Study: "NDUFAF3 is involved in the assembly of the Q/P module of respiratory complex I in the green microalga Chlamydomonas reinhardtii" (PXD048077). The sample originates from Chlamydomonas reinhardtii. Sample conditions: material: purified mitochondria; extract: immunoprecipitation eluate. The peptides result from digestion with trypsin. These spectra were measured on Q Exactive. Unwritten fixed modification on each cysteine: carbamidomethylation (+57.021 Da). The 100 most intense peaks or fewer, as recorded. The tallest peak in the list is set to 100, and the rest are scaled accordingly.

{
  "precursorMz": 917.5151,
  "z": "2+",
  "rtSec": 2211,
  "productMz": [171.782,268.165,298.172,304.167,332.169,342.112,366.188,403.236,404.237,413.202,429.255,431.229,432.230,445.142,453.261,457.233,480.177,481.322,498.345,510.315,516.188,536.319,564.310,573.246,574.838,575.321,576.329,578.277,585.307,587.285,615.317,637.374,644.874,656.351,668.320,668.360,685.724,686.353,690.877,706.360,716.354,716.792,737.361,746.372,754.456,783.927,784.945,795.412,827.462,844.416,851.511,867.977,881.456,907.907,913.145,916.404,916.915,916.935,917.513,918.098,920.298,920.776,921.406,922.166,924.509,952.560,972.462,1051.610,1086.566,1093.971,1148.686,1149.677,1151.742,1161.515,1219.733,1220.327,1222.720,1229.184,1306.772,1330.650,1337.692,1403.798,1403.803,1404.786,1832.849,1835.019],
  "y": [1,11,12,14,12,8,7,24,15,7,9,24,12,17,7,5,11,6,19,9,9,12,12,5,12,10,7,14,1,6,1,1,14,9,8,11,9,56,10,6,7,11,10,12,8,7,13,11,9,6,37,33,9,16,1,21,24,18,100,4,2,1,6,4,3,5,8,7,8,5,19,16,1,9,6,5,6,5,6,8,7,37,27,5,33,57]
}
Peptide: VPAYPSAPVTPAGQPLLR
Assignment confidence: 0.99
Mods: none
Theoretical neutral mass: 1833.0149 Da
Precursor mass error: +0.4 ppm
Backbone bonds with an ion: 11 of 17
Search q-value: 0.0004
Residues whose order the peaks leave open: P2-A3, A12-Q14, P15-R18
Fragment matches: 498.345 [y4], 754.456 [y7 +AGQ], 851.511 [y8 +P], 952.560 [y9 +T], 1051.610 [y10 +V], 1148.686 [y11 +P], 574.838 [y11++], 1219.733 [y12 +A], 1306.772 [y13 +S], 1403.803 [y14 +P], 783.927 [y15++ +Y], 867.977 [y17++ +PA], 268.165 [b3 +VPA], 431.229 [b4 +Y], 615.317 [b6 +PS], 686.353 [b7 +A], 481.322 [y4-NH3], 644.874 [y13-H2O++], 403.236 [a4], 917.513 [p++], 587.285 [int PAYPSA], 432.230 [b4 isotope]